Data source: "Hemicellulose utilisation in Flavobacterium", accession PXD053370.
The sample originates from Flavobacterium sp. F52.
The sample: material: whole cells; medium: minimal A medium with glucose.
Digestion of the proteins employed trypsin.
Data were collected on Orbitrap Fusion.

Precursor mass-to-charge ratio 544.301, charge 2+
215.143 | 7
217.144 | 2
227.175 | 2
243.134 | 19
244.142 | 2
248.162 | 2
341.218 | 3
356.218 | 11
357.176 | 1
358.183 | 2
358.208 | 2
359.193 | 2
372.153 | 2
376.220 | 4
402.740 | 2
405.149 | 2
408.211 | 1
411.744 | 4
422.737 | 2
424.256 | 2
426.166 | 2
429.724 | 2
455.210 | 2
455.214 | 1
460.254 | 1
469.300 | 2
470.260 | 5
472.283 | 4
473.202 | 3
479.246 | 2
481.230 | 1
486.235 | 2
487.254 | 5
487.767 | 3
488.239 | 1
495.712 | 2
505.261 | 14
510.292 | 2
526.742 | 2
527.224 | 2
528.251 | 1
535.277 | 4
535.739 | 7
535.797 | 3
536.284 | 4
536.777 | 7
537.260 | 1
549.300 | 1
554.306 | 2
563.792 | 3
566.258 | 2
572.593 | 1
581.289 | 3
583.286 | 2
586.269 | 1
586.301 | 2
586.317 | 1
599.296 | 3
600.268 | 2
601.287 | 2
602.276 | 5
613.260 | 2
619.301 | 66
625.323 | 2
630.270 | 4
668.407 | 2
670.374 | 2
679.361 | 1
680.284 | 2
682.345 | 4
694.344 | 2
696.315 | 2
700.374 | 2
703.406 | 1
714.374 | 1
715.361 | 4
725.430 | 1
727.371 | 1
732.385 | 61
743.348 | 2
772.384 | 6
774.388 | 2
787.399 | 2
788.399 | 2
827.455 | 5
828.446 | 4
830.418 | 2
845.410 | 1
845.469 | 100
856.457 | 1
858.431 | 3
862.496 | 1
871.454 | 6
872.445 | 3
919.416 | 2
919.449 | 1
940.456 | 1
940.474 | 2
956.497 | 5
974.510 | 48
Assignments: 845.469 (y7) | 619.301 (y5) | 732.385 (y6) | 974.510 (y8) | 243.134 (b2) | 505.261 (y4) | 356.218 (b3) | 215.143 (a2) | 602.276 (y5-NH3) | 827.455 (y7-H2O) | 956.497 (y8-H2O) | 470.260 (int. ELLN) | 487.254 (y4-H2O) | 715.361 (y6-NH3) | 828.446 (y7-NH3) | 376.220 (y3) | 341.218 (int. LLN) | 535.797 (p-NH3++) | 487.767 (y8++) | 473.202 (int. NEQT) | 479.246 (y8-NH3++) | 359.193 (y3-NH3) | 358.208 (y3-H2O) | 358.183 (y6-NH3++) | 372.153 (int. NEQ) | 469.300 (b4) | 248.162 (y2) | 227.175 (int. LL) | 601.287 (y5-H2O) | 357.176 (int. LNE) | 488.239 (y4-NH3) | 714.374 (y6-H2O)
Plausible peptides:
1. IELLNEQTK, probability 99%
Intensity explained: 72%
Backbone bonds with an ion: 7 of 8
Protein match: Phosphomethylpyrimidine synthase (thiC, A0AAC9CY83)
Order not fixed by the main ion series: T8-K9